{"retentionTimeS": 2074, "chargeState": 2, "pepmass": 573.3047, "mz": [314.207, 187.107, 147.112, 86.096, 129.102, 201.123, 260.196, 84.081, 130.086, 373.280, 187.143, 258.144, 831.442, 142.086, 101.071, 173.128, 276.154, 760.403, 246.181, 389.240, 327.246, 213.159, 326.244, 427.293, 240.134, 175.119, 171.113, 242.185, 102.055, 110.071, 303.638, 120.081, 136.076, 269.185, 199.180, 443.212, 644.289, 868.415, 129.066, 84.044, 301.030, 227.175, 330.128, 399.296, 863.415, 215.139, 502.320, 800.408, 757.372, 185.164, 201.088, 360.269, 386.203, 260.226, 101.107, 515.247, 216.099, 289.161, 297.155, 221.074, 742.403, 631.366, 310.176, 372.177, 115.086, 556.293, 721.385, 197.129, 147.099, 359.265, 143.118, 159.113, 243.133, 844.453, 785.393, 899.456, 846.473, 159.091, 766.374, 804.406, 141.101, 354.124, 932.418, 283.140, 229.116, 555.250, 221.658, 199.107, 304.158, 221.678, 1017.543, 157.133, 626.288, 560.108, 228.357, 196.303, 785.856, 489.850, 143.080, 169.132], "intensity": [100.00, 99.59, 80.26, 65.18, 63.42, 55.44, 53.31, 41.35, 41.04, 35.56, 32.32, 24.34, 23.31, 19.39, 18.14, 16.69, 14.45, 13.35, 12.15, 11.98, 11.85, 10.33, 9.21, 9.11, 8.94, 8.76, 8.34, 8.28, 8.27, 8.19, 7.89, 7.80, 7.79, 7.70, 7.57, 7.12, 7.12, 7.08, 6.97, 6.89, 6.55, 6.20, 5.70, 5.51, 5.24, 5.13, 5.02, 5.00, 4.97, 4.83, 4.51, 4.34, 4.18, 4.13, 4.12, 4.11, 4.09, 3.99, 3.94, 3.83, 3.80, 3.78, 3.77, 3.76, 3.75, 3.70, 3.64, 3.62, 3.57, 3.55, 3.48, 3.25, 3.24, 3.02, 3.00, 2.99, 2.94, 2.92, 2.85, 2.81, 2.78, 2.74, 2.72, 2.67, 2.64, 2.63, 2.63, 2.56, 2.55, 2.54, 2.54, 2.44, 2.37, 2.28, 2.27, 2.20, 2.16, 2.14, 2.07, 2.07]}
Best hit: GAK[Carboxymethyl]AEEILEK, probability 0.75; alternatively another sequence or form, probability 0.25
Precursor neutral mass: 1144.595 Da
Annotation: 147.112 (y1); 86.096 (immonium L/I); 129.102 (y1-H2O); 84.081 (immonium K-NH3); 130.086 (y1-NH3); 258.144 (y2-H2O); 831.442 (y7); 101.071 (a2); 276.154 (y2); 760.403 (y6); 389.240 (y3); 102.055 (immonium E); 443.212 (int. AEEI); 644.289 (b6); 129.066 (b2); 84.044 (immonium E-H2O); 330.128 (int. AEE); 502.320 (y4); 757.372 (b7); 386.203 (b4); 101.107 (immonium K); 515.247 (b5); 297.155 (b3-H2O); 742.403 (y6-H2O); 631.366 (y5); 372.177 (int. EEI); 1017.543 (y8)

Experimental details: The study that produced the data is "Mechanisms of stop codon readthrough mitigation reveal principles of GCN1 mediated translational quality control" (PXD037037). The study covers Caenorhabditis elegans and Homo sapiens. Protein digestion was performed with trypsin. Precursors were fragmented using HCD; instrument: Q Exactive HF.